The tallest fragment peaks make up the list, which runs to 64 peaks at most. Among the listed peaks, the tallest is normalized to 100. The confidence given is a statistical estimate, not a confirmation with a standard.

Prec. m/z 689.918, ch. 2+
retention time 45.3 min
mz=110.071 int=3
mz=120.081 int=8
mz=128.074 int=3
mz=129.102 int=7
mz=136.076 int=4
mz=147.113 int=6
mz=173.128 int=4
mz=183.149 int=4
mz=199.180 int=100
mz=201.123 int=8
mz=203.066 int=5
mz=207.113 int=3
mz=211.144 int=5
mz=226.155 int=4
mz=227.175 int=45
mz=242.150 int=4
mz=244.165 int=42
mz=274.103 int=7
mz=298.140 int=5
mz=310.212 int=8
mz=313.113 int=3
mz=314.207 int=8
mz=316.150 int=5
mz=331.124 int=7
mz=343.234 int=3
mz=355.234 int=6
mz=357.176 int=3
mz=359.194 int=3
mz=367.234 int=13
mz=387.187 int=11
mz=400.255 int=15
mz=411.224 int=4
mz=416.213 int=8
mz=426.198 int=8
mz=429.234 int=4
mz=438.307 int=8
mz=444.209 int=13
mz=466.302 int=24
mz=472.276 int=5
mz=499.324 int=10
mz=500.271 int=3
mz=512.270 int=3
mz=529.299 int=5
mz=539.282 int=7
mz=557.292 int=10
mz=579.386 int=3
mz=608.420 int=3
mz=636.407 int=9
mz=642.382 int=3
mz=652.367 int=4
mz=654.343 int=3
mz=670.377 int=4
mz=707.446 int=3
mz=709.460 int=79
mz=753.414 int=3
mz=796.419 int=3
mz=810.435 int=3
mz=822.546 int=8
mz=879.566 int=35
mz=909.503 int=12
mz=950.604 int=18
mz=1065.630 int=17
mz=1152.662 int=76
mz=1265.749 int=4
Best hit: LLSDAGLPIVGVPK - 99%
Share of listed intensity explained: 86%; Protein: ATP-dependent 6-phosphofructokinase (pfkA3, A0A2A2UDC4); Species: Streptomyces albidoflavus; Neutral mass: 1377.821 Da; Residues whose order the peaks leave open: P8-I9
Ions assigned: 147.113 y1+; 244.165 y2+; 343.234 y3+; 400.255 y4+; 499.324 y5+; 709.460 y7+; 355.234 y7++; 822.546 y8+; 879.566 y9+; 950.604 y10+; 1065.630 y11+; 1152.662 y12+; 1265.749 y13+; 227.175 b2+; 314.207 b3+; 429.234 b4+; 500.271 b5+; 557.292 b6+; 670.377 b7+; 129.102 y1-H2O+; 226.155 y2-H2O+; 411.224 b4-H2O+; 539.282 b6-H2O+; 652.367 b7-H2O+; 199.180 a2+; 472.276 a5+; 529.299 a6+; 642.382 a7+; 173.128 LS-CO internal; 183.149 LP-CO internal; 201.123 LS internal; 203.066 SD internal; 211.144 LP internal; 242.150 AGL internal; 274.103 SDA internal; 298.140 LSD-H2O internal; 310.212 PIV internal; 316.150 LSD internal; 331.124 SDAG internal; 357.176 DAGL internal; 367.234 PIVG internal; 387.187 LSDA internal; 466.302 PIVGV internal

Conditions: The digest was prepared with trypsin. Fragment spectra were generated by HCD and measured on Orbitrap Exploris 480.